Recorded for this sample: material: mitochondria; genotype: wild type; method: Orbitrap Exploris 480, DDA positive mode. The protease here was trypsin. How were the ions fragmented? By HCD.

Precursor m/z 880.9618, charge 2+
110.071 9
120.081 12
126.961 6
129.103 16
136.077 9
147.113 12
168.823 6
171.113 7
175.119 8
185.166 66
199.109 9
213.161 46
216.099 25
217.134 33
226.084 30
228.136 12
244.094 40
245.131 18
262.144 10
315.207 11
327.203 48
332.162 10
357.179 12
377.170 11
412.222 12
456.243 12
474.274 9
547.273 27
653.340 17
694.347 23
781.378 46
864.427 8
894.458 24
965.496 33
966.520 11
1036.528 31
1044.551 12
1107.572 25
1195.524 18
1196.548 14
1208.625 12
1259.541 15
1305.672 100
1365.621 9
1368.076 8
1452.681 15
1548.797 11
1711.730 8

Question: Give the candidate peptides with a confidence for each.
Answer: VINEPTAAALSFGIDDK
Match probability: 99%

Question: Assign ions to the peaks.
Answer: immonium F at 120.08, y1-H2O at 129.10, y1 at 147.11, int. GI at 171.11, a2 at 185.17, int. PT at 199.11, b2 at 213.16, int. NE-CO at 216.10, int. NE-H2O at 226.08, int. IN at 228.14, int. NE at 244.09, y2 at 262.14, b3 at 327.20, int. INE at 357.18, y3 at 377.17, int. PTAAA at 412.22, b4 at 456.24, y5 at 547.27, y13^2 at 653.34, y6 at 694.35, y7 at 781.38, y8 at 894.46, y9 at 965.50, y10 at 1036.53, y11 at 1107.57, y12 at 1208.63, y13 at 1305.67

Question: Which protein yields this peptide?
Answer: Iron-sulfur cluster biogenesis chaperone, mitochondrial (SSQ1, Q05931), residues 208 to 224.

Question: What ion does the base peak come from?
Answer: The peak at m/z 1305.672 is assigned to y13, which represents the last 13 residues (PTAAALSFGIDDK), charge 1+.